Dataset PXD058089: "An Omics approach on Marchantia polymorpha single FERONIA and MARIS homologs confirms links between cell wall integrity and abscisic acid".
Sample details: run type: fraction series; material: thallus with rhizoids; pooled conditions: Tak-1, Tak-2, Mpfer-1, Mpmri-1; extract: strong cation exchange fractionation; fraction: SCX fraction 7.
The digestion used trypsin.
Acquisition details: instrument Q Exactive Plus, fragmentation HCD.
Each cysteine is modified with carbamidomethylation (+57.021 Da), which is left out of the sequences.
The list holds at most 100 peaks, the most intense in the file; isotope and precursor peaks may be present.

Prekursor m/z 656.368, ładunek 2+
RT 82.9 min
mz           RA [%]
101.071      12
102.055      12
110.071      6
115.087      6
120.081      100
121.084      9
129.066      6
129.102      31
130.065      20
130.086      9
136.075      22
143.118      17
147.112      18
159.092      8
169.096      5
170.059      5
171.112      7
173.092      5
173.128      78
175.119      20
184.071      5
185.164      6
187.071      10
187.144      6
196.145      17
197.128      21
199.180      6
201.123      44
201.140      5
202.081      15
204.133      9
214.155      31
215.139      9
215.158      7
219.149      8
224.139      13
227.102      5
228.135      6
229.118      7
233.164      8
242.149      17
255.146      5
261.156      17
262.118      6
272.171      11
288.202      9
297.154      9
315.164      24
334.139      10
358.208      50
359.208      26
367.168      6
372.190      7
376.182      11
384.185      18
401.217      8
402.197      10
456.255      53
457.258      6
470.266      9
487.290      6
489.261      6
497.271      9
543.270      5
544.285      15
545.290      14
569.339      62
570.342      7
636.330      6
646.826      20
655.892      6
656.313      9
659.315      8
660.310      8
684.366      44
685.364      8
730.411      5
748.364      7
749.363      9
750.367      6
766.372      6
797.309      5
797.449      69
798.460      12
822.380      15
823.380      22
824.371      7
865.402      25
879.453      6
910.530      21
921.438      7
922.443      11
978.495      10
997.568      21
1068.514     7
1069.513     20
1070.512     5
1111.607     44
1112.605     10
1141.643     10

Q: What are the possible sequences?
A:
  SINSLLDLPSPR (confidence 99%)

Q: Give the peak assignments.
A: 175.119 -> y1; 272.171 -> y2; 456.255 -> y4; 569.339 -> y5; 684.366 -> y6; 797.449 -> y7; 910.530 -> y8; 997.568 -> y9; 1111.607 -> y10; 201.123 -> b2; 315.164 -> b3; 402.197 -> b4; 255.146 -> y2-NH3; 297.154 -> b3-H2O; 384.185 -> b4-H2O; 497.271 -> b5-H2O; 173.128 -> a2; 457.258 -> y4 iso1; 570.342 -> y5 iso1; 685.364 -> y6 iso1; 798.460 -> y7 iso1; 1112.605 -> y10 iso1

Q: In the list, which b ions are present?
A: b2, b3 and b4.